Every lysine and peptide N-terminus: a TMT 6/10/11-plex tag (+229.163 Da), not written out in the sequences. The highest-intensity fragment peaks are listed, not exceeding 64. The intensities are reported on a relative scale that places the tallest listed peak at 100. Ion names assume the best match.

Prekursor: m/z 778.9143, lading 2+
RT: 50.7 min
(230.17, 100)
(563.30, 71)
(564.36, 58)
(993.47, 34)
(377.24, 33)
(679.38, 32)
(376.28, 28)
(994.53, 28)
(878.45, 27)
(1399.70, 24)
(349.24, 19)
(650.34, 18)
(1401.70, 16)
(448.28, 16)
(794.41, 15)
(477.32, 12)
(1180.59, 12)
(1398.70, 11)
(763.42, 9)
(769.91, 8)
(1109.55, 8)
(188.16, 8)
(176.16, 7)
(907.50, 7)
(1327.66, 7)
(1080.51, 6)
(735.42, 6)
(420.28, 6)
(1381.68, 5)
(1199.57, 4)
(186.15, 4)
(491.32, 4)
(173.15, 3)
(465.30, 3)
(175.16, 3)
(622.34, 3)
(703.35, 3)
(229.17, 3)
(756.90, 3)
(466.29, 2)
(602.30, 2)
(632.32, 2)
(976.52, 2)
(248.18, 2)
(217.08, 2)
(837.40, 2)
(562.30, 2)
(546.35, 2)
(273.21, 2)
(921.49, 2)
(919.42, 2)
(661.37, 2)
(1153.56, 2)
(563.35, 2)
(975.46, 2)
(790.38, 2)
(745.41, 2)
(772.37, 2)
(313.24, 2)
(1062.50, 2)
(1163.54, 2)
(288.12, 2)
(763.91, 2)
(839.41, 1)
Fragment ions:
376.28: y1 +K
477.32: y2 +T
564.36: y3 +S
679.38: y4 +D
794.41: y5 +D
907.50: y6 +L
994.53: y7 +S
1109.55: y8 +D
1180.59: y9 +A
377.24: b1 +F
448.28: b2 +A
563.30: b3 +D
650.34: b4 +S
763.42: b5 +L
878.45: b6 +D
993.47: b7 +D
1080.51: b8 +S
546.35: y3-H2O
661.37: y4-H2O
976.52: y7-H2O
632.32: b4-H2O
745.41: b5-H2O
975.46: b7-H2O
1062.50: b8-H2O
1163.54: b9-H2O
349.24: a1
420.28: a2
622.34: a4
735.42: a5
769.91: precursor-H2O^2
230.17: whole tag
Possible peptides: {"FADSLDDSTK": 0.99}
Chemical formula: C62[13C]8H111N13[15N]2O24; Calculated monoisotopic mass: 1555.8135 Da; Error: +0.3 ppm; Share of listed intensity explained: 80%; Backbone bonds with an ion: 9 of 9; From protein: Mesencephalic astrocyte-derived neurotrophic factor homolog (Manf, Q9XZ63); Residues the ladder does not order: none

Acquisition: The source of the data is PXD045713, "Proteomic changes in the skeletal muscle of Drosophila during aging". The sample material stems from Drosophila melanogaster. Conditions of this sample: run type: fraction series; strain: w1118; material: thorax (skeletal muscle), male; mixed conditions: age 1 week and 8 weeks; fraction: 11. Digestion enzyme: trypsin. Spectra were acquired by HCD fragmentation; the instrument was Orbitrap Fusion.